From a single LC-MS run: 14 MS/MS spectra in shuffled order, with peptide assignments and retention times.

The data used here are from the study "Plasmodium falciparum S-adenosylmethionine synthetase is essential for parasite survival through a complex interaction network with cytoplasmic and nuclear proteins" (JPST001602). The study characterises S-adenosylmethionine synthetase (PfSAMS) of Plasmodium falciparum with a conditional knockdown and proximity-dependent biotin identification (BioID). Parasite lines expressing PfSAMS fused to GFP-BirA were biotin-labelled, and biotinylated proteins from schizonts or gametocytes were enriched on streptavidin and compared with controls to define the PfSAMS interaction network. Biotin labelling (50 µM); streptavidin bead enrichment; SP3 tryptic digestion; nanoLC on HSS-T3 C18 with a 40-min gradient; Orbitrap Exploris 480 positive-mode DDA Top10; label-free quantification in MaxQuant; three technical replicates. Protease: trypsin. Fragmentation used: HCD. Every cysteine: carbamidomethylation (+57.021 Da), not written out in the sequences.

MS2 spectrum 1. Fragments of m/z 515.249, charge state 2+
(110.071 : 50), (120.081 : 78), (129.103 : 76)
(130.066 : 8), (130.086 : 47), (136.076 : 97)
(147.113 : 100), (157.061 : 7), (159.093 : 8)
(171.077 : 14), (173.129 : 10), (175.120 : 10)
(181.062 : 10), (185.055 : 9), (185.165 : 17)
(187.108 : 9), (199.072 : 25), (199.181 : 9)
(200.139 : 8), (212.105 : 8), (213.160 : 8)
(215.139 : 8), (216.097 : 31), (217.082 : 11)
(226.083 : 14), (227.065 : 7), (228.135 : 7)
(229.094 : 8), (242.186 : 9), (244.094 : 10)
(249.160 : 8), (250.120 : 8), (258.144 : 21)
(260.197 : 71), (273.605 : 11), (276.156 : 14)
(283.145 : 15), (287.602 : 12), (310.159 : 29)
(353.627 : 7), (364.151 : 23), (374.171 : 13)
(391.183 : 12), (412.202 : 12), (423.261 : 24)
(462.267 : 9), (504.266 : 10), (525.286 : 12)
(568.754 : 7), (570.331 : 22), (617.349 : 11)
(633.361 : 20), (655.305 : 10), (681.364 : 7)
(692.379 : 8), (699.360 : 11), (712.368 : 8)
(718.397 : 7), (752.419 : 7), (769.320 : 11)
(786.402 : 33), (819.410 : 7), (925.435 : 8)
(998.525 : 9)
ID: NESEFYLK
Chance of being right: 99%
Other contenders: -
Matched peaks:
mz,ion
147.113,y1
260.197,y2
423.261,y3
570.331,y4
786.402,y6
244.094,b2
129.103,y1-H2O
130.086,y1-NH3
242.186,y2-H2O
681.364,y5-H2O
226.083,b2-H2O
227.065,b2-NH3
216.097,a2
199.072,internal-ES-H2O
217.082,internal-ES
364.151,internal-SEF
120.081,Imm-F
136.076,Imm-Y
Recorded at 24.1 min

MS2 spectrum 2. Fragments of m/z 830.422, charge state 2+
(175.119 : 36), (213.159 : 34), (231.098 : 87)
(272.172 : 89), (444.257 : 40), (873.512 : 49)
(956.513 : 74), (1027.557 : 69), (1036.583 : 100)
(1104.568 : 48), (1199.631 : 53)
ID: TEETYYFDLLIPR
Chance of being right: 99%
Other contenders: -
Matched peaks:
mz,ion
175.119,y1
272.172,y2
873.512,y7
1036.583,y8
231.098,b2
Recorded at 42.1 min

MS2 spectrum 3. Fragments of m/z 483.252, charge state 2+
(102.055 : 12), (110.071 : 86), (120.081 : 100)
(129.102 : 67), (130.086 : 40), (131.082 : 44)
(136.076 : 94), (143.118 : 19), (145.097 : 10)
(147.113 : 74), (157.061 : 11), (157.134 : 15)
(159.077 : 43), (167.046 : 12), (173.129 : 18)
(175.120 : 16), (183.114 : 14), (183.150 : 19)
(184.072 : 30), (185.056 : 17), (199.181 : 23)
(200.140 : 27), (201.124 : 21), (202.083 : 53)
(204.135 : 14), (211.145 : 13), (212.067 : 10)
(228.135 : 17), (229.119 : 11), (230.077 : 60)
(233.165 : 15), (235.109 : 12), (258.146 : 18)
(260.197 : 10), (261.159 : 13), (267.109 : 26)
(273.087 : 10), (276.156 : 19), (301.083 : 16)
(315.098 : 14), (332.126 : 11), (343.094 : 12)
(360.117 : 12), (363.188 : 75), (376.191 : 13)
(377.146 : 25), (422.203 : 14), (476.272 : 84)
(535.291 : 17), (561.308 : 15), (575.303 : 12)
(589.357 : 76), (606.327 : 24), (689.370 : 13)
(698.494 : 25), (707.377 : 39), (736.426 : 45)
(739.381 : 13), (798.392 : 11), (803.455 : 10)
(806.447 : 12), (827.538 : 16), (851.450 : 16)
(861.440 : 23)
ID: NDFLLSEK
Chance of being right: 99%
Other contenders: -
Matched peaks:
mz,ion
147.113,y1
276.156,y2
363.188,y3
476.272,y4
589.357,y5
736.426,y6
851.450,y7
230.077,b2
377.146,b3
129.102,y1-H2O
130.086,y1-NH3
258.146,y2-H2O
212.067,b2-H2O
360.117,b3-NH3
202.083,a2
173.129,internal-LS-CO
183.114,internal-LS-H2O
201.124,internal-LS
233.165,internal-FL-CO
261.159,internal-FL
102.055,Imm-E
120.081,Imm-F
Recorded at 26.3 min

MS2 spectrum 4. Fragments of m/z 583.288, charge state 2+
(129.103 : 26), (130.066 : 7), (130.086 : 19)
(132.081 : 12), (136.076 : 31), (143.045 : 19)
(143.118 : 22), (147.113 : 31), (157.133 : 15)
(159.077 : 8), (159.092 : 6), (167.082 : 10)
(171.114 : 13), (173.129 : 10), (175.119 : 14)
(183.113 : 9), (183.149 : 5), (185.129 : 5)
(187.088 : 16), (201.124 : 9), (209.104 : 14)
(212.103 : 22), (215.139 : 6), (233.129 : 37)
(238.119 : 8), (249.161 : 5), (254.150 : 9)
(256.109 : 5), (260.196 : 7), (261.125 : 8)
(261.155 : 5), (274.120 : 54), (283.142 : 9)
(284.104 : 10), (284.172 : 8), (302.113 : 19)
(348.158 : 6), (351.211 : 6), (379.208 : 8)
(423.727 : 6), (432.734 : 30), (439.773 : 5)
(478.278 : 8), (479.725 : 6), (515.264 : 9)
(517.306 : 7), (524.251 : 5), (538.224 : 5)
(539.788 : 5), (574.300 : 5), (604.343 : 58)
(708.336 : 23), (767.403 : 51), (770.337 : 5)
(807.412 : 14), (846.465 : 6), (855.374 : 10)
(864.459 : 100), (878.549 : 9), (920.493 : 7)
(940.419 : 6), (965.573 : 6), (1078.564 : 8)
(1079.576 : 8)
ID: DWPYSTQLR
Chance of being right: 99%
Other contenders: -
Matched peaks:
mz,ion
175.119,y1
517.306,y4
604.343,y5
767.403,y6
864.459,y7
432.734,y7 2+
302.113,b2
423.727,y7-H2O 2+
284.104,b2-H2O
274.120,a2
233.129,internal-PY-CO
261.125,internal-PY
348.158,internal-PYS
136.076,Imm-Y
159.092,Imm-W
Recorded at 27.8 min

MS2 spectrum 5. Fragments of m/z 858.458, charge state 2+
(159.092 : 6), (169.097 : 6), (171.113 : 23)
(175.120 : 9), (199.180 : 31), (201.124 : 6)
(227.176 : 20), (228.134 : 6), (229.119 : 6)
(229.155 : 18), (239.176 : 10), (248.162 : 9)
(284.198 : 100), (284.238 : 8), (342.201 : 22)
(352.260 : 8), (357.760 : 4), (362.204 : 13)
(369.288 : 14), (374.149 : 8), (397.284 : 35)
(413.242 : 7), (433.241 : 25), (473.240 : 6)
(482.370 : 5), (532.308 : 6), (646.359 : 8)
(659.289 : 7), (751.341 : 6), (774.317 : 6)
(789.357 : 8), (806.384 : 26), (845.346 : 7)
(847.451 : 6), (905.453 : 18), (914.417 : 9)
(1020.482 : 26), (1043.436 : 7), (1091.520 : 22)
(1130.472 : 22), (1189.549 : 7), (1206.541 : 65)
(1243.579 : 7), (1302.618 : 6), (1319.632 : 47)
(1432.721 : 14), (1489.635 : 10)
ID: GIILLDADVCNVANTK
Chance of being right: 99%
Other contenders: -
Matched peaks:
mz,ion
248.162,y2
362.204,y3
433.241,y4
532.308,y5
646.359,y6
806.384,y7
905.453,y8
1020.482,y9
1091.520,y10
1206.541,y11
1319.632,y12
1432.721,y13
171.113,b2
284.198,b3
397.284,b4
789.357,y7-NH3
1302.618,y12-NH3
369.288,a4
199.180,internal-II-CO
201.124,internal-LD-CO
227.176,internal-II
229.119,internal-LD
342.201,internal-LLD
374.149,internal-VCN
413.242,internal-LLDA
Recorded at 35.1 min

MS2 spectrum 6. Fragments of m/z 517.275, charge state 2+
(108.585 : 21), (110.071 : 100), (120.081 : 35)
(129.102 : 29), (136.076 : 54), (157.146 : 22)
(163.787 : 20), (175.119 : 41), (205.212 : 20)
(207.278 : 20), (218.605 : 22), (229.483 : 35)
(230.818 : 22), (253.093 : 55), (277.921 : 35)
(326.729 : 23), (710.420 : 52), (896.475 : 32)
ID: HDAPPVIER
Chance of being right: 98%
Other contenders: -
Matched peaks:
mz,ion
175.119,y1
710.420,y6
896.475,y8
253.093,b2
110.071,Imm-H
Recorded at 17.3 min

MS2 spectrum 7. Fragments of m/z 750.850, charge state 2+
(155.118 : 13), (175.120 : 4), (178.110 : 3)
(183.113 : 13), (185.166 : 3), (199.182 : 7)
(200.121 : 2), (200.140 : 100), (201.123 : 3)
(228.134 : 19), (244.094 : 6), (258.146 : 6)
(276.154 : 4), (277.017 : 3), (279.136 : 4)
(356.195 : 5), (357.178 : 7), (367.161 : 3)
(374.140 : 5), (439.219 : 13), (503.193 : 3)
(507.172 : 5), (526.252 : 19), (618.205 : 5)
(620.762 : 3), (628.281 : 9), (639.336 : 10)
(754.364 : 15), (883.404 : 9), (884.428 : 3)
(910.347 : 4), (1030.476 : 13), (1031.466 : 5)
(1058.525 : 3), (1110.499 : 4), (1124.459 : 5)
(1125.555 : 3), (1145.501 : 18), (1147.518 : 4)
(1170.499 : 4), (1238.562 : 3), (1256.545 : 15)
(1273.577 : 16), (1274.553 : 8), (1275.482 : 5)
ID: NIQDFEDISYEK
Chance of being right: 99%
Other contenders: -
Matched peaks:
mz,ion
276.154,y2
439.219,y3
526.252,y4
639.336,y5
754.364,y6
883.404,y7
1030.476,y8
1145.501,y9
228.134,b2
356.195,b3
258.146,y2-H2O
1256.545,y10-NH3
628.281,y10-H2O 2+
200.140,a2
183.113,internal-IS-H2O
201.123,internal-IS
244.094,internal-QD
357.178,internal-IQD
507.172,internal-DFED
Recorded at 28.0 min

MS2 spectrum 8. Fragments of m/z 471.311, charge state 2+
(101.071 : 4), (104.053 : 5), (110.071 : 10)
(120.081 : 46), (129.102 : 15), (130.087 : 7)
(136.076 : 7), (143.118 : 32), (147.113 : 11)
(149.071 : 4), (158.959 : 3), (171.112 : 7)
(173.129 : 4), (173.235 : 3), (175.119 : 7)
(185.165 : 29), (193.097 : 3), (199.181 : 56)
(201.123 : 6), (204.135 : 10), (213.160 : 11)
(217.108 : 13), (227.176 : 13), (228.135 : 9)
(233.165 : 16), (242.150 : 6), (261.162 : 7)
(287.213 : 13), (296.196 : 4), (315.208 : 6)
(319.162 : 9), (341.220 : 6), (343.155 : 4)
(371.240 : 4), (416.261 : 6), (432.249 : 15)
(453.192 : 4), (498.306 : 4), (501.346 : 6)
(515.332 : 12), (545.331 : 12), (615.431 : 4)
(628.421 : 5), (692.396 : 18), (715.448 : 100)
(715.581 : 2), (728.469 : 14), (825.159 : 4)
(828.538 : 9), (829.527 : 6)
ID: IISLVQIR
Chance of being right: 99%
Other contenders: -
Matched peaks:
mz,ion
175.119,y1
416.261,y3
515.332,y4
628.421,y5
715.448,y6
828.538,y7
227.176,b2
498.306,y4-NH3
296.196,b3-H2O
199.181,a2
341.220,internal-LVQ
101.071,Imm-Q
Recorded at 32.4 min

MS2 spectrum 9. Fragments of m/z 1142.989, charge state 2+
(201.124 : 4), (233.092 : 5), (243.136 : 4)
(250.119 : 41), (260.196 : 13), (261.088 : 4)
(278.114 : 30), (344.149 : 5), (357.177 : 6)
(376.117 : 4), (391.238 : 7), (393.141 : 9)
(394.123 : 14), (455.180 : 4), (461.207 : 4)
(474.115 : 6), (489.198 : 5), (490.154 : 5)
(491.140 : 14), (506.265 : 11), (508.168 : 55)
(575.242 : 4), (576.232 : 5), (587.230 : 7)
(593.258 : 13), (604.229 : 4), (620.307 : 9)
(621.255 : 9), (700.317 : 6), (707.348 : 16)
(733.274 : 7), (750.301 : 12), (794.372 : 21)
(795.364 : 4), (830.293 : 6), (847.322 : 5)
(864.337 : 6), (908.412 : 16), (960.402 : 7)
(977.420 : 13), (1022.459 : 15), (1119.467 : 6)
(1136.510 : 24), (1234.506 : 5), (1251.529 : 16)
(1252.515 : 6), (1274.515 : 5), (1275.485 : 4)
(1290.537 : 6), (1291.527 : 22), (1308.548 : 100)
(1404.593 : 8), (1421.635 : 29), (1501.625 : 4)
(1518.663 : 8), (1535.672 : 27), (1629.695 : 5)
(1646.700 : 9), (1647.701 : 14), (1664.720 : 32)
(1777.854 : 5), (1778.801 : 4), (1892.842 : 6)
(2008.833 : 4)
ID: NYDDIENLGDNNNSSNDMLK
Chance of being right: 99%
Other contenders: -
Matched peaks:
mz,ion
260.196,y2
391.238,y3
506.265,y4
620.307,y5
707.348,y6
794.372,y7
908.412,y8
1022.459,y9
1136.510,y10
1251.529,y11
1308.548,y12
1421.635,y13
1535.672,y14
1664.720,y15
1892.842,y17
278.114,b2
393.141,b3
508.168,b4
621.255,b5
750.301,b6
864.337,b7
977.420,b8
1119.467,y10-NH3
1234.506,y11-NH3
1290.537,y12-H2O
1291.527,y12-NH3
1404.593,y13-NH3
1518.663,y14-NH3
1646.700,y15-H2O
1647.701,y15-NH3
261.088,b2-NH3
376.117,b3-NH3
490.154,b4-H2O
491.140,b4-NH3
604.229,b5-NH3
733.274,b6-NH3
847.322,b7-NH3
960.402,b8-NH3
250.119,a2
593.258,a5
243.136,internal-IE
357.177,internal-IEN
394.123,internal-YDD
Recorded at 27.6 min

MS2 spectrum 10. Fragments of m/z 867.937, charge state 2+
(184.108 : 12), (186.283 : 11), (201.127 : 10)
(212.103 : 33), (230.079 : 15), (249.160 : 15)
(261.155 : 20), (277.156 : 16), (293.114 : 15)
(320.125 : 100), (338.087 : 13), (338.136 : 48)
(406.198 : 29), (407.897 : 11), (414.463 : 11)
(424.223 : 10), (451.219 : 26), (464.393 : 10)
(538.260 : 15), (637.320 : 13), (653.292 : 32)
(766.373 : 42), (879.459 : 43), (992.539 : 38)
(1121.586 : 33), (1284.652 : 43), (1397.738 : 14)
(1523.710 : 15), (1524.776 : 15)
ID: SSYLYEIILDNYNK
Chance of being right: 99%
Other contenders: -
Matched peaks:
mz,ion
261.155,y2
424.223,y3
538.260,y4
653.292,y5
766.373,y6
879.459,y7
992.539,y8
1121.586,y9
1284.652,y10
1397.738,y11
338.136,b3
451.219,b4
320.125,b3-H2O
230.079,internal-DN
249.160,internal-YL-CO
277.156,internal-YL
293.114,internal-YE
406.198,internal-LYE
Recorded at 39.1 min

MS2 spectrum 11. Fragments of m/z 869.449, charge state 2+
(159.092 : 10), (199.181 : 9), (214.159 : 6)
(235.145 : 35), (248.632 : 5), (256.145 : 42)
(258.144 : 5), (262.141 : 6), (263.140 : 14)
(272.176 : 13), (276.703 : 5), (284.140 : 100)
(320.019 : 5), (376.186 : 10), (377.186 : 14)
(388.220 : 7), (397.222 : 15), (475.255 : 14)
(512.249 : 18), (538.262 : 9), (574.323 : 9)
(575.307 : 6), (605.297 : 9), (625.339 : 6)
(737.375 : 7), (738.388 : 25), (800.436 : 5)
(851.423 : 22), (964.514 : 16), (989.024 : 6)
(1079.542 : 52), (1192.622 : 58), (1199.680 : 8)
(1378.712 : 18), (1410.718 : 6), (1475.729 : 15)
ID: YVPWIDINYVVNDK
Chance of being right: 99%
Other contenders: -
Matched peaks:
mz,ion
262.141,y2
376.186,y3
475.255,y4
574.323,y5
737.375,y6
851.423,y7
964.514,y8
1079.542,y9
1192.622,y10
1378.712,y11
1475.729,y12
738.388,y12 2+
263.140,b2
235.145,a2
256.145,internal-PW-CO
284.140,internal-PW
377.186,internal-NYV
512.249,internal-PWID
625.339,internal-PWIDI
159.092,Imm-W
Recorded at 40.1 min

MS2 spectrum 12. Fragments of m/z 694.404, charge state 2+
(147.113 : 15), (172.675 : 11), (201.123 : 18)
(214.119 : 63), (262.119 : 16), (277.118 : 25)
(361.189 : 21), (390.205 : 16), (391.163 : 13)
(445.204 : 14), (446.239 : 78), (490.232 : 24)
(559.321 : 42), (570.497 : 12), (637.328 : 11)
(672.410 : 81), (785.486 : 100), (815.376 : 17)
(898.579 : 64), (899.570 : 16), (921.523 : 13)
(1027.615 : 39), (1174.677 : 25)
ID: VNFEIILIPSSR
Chance of being right: 99%
Other contenders: -
Matched peaks:
mz,ion
446.239,y4
559.321,y5
672.410,y6
785.486,y7
898.579,y8
1027.615,y9
1174.677,y10
214.119,b2
361.189,b3
490.232,b4
262.119,internal-NF
277.118,internal-FE
390.205,internal-FEI
391.163,internal-NFE
Recorded at 40.3 min

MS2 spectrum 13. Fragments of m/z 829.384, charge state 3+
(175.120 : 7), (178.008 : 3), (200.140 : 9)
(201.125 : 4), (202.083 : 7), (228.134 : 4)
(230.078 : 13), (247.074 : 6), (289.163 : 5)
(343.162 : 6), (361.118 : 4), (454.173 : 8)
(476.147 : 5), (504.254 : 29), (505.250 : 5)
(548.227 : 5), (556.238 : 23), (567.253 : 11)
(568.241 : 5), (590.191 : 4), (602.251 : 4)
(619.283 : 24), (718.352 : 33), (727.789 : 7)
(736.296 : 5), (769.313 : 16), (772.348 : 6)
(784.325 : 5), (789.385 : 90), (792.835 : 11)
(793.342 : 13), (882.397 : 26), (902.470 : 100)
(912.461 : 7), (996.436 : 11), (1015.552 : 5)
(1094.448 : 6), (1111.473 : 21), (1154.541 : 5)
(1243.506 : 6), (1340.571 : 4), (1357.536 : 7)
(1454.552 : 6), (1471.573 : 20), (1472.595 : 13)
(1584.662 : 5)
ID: NSDHISDINDMDNIIAVDNTNR
Chance of being right: 99%
Other contenders: -
Matched peaks:
mz,ion
175.120,y1
289.163,y2
504.254,y4
619.283,y5
718.352,y6
789.385,y7
902.470,y8
1015.552,y9
202.083,b2
454.173,b4
567.253,b5
769.313,b7
882.397,b8
996.436,b9
1111.473,b10
556.238,b10 2+
1357.536,b12
1471.573,b13
736.296,b13 2+
1584.662,b14
792.835,b14 2+
602.251,y5-NH3
1094.448,b10-NH3
1454.552,b13-NH3
727.789,b13-NH3 2+
784.325,b14-NH3 2+
200.140,internal-IN-CO
201.125,internal-IS
228.134,internal-IN
230.078,internal-ND
247.074,internal-DM
343.162,internal-DIN
361.118,internal-NDM
476.147,internal-NDMD
793.342,b14 2+ isotope
Recorded at 30.4 min

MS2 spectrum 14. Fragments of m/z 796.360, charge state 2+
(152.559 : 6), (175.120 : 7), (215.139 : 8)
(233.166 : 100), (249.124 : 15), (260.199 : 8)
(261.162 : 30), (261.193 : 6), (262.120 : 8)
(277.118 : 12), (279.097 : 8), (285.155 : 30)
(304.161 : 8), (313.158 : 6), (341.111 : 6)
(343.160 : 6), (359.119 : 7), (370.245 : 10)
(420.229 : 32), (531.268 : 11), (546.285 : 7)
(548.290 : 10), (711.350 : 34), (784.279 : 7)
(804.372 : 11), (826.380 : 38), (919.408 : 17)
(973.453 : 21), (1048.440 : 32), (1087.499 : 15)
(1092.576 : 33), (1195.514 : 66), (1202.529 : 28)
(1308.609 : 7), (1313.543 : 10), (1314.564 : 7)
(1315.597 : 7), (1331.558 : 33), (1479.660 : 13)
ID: LFEDNFDYQCIK
Chance of being right: 99%
Other contenders: -
Matched peaks:
mz,ion
260.199,y2
420.229,y3
548.290,y4
711.350,y5
826.380,y6
973.453,y7
1087.499,y8
1202.529,y9
1331.558,y10
261.162,b2
531.268,y4-NH3
1313.543,y10-H2O
1314.564,y10-NH3
233.166,a2
249.124,internal-FE-CO
262.120,internal-NF
277.118,internal-FE
279.097,internal-DY
Recorded at 30.8 min